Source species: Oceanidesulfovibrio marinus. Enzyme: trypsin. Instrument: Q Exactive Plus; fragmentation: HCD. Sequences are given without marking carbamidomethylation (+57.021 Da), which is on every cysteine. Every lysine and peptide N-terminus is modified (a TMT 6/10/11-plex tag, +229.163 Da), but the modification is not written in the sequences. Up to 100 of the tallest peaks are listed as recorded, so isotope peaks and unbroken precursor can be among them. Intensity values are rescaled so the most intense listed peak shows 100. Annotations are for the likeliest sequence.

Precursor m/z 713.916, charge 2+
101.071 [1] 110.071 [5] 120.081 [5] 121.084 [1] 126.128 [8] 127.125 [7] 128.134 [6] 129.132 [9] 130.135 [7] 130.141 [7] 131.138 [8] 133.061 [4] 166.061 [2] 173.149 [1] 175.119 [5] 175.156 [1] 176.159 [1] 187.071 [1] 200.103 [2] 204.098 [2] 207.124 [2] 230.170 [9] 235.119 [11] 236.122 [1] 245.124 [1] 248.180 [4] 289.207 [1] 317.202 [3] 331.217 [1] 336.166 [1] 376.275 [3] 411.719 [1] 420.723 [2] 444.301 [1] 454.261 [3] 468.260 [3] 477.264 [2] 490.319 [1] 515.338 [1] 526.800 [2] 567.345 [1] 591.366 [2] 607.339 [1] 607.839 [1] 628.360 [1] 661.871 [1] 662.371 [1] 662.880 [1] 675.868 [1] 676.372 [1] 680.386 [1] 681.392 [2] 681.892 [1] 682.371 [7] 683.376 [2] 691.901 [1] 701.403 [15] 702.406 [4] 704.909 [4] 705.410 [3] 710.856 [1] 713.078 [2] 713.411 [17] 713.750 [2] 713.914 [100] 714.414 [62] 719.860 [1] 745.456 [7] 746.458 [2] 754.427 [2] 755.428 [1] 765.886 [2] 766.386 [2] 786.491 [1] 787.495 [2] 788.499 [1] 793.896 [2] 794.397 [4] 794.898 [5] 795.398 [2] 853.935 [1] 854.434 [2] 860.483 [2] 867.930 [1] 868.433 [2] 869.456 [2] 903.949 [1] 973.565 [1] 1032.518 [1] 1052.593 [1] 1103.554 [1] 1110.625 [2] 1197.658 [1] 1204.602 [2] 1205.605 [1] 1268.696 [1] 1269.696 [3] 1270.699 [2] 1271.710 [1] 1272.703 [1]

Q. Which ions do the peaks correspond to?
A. y1 (175.119), y7 (745.456), y8 (860.483), y9 (973.565), y10 (1110.625), b1 (317.202), b2 (454.261), b3 (567.345), b4 (682.371), b6++ (420.723), b7++ (477.264), b8 (1052.593), b8++ (526.800), y2-NH3 (245.124), b6-H2O++ (411.719), b7-H2O++ (468.260), a1 (289.207), parent-H2O++ (704.909), parent++ (713.914), Imm-H (110.071), tag ion (230.170), tag reporter (126.128), tag reporter (127.125), tag reporter (128.134), tag reporter (129.132), tag reporter (130.135), tag reporter (130.141), tag reporter (131.138), b4 M+1 (683.376), parent-H2O++ M+1 (705.410), parent++ M+1 (714.414), y7 M+1 (746.458)

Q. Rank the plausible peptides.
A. SHLDGTLVLSR
Match probability: 99%

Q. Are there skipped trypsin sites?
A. None.

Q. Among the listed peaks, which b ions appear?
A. b1, b2, b3, b4, b6, b7 and b8.